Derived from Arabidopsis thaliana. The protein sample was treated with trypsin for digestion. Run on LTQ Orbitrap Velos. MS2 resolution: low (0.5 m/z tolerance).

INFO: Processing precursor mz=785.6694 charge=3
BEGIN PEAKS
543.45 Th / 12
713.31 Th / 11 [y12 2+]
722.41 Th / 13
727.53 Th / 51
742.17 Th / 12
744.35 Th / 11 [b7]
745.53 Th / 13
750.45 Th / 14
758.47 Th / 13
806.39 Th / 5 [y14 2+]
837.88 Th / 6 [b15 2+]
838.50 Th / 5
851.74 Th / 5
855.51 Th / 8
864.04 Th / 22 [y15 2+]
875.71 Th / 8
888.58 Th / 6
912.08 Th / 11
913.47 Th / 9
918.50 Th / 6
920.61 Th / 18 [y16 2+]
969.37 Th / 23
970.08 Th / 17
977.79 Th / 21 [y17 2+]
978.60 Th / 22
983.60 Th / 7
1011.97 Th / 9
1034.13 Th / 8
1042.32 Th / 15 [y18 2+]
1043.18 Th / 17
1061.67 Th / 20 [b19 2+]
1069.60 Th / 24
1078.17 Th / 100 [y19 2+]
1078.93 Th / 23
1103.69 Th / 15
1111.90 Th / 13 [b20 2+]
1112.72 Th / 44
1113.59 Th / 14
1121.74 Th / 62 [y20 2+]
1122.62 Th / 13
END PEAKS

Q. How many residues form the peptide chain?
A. It contains 21 residues.

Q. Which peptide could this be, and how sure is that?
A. ISAEDLDADLDKYHSGDM[+15.9949]ETN - 99%

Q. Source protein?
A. THO complex subunit 4A (ALY1, Q8L773), residues 224 to 244 (not unique: other genes encoding it, 2).